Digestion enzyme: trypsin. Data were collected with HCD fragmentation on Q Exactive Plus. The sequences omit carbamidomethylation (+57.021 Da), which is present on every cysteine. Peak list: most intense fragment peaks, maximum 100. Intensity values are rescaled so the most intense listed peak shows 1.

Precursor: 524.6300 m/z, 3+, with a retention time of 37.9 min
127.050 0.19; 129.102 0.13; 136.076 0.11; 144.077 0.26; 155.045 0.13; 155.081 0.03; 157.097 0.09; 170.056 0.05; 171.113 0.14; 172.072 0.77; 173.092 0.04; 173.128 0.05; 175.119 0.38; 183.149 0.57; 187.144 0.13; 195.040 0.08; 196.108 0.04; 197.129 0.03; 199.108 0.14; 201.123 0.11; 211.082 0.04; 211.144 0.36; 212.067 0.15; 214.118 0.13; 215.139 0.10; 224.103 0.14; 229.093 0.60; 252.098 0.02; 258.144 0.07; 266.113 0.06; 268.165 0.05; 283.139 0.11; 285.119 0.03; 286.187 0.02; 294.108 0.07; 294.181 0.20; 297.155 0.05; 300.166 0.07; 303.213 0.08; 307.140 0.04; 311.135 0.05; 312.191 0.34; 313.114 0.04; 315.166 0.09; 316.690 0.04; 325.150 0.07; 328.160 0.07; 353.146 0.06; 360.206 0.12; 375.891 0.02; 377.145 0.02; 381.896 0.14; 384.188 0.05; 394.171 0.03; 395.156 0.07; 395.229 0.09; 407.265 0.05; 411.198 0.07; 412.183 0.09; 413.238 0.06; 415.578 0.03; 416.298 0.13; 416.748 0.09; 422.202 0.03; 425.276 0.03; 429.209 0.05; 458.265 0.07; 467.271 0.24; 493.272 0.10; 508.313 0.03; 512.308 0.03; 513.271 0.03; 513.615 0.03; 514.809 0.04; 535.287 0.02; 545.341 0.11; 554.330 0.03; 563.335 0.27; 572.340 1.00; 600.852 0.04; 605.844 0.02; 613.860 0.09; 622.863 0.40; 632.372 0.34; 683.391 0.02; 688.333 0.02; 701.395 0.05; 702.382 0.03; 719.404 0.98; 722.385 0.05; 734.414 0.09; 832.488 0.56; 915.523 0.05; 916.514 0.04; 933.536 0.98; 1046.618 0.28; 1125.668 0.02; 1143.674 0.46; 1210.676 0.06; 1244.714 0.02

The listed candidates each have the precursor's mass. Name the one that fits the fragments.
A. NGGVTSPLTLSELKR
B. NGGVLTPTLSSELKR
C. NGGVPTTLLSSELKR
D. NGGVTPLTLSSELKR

The answer is NGGVTPLTLSSELKR, option D. b and y ion matches: 14 for A, 17 for B, 16 for C and 21 for D.

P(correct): 99%
Matched peaks: 129.102 is GV-28 internal; 144.077 is a2; 155.045 is b2-17; 157.097 is GV internal; 171.113 is TP-28 internal; 172.072 is b2; 173.128 is VT-28 internal; 175.119 is y1; 183.149 is PL-28 internal; 187.144 is LT-28 internal; 197.129 is LT-18 internal; 199.108 is TP internal; 201.123 is VT internal; 211.082 is b3-18; 211.144 is PL internal; 212.067 is b3-17; 214.118 is GGV internal; 215.139 is LT internal; 229.093 is b3; 258.144 is GVT internal; 286.187 is y2-17; 294.181 is TPL-18 internal; 300.166 is a4; 303.213 is y2; 311.135 is b4-17; 312.191 is TPL internal; 315.166 is GGVT internal; 316.690 is y5^2+; 328.160 is b4; 360.206 is y6^2+; 411.198 is b5-18; 412.183 is b5-17; 413.238 is TPLT internal; 416.298 is y3; 416.748 is y7^2+; 425.276 is PLTL internal; 429.209 is b5; 458.265 is y8-18^2+; 467.271 is y8^2+; 512.308 is PLTLS internal; 514.809 is y9-18^2+; 545.341 is y4; 563.335 is y10-18^2+; 572.340 is y10^2+; 613.860 is y11-18^2+; 622.863 is y11^2+; 632.372 is y5; 701.395 is y6-18; 702.382 is y6-17; 719.404 is y6; 722.385 is b8-18; 832.488 is y7; 915.523 is y8-18; 916.514 is y8-17; 933.536 is y8; 1046.618 is y9; 1125.668 is y10-18; 1143.674 is y10; 1244.714 is y11